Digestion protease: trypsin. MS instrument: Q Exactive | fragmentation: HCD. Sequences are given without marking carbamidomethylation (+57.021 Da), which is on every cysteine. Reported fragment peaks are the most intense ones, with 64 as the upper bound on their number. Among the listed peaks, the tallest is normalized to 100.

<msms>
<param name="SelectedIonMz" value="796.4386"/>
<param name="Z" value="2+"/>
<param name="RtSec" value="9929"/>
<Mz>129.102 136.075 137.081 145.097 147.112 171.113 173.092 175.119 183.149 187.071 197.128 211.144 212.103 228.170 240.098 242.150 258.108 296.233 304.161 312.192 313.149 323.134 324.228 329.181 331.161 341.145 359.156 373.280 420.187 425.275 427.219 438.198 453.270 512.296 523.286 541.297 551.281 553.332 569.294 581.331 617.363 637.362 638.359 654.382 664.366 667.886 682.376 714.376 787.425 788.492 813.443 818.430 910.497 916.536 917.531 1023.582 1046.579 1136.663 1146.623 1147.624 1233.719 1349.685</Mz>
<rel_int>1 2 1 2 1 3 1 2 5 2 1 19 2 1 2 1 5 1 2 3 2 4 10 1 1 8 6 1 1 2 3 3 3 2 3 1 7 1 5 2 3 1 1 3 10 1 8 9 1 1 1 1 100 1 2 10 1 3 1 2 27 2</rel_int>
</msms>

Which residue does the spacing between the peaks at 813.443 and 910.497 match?
A residue mass of 97.053, that of proline (P), matches the observed gap of 97.054.

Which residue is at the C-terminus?
It is arginine (R).

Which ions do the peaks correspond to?
175.119 y1 +R | 304.161 y2 +E | 714.376 y6 | 813.443 y7 +V | 910.497 y8 +P | 1023.582 y9 +I | 512.296 y9++ | 1136.663 y10 +L | 1233.719 y11 +P | 617.363 y11++ | 667.886 y12++ +T | 187.071 b2 +EG | 258.108 b3 +A | 359.156 b4 +T | 569.294 b6 +PL | 682.376 b7 +I | 1046.579 b11 | 240.098 b3-H2O | 341.145 b4-H2O | 438.198 b5-H2O | 551.281 b6-H2O | 664.366 b7-H2O | 331.161 a4 | 541.297 a6 | 654.382 a7 | 787.425 prec-H2O++ | 145.097 internal AT-CO | 173.092 internal AT | 183.149 internal PL-CO | 197.128 internal PV | 211.144 internal PL | 312.192 internal TPL | 324.228 internal PLI | 425.275 internal TPLI

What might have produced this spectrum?
EGATPLIPVPAIEER (prob. 99%)

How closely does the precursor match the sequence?
The m/z should be 796.4381 in theory, so the error is +0.6 ppm.

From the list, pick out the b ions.
b2, b3, b4, b6, b7 and b11.

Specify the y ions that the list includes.
y1, y2, y6, y7, y8, y9, y10, y11 and y12.

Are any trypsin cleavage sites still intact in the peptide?
No site was missed.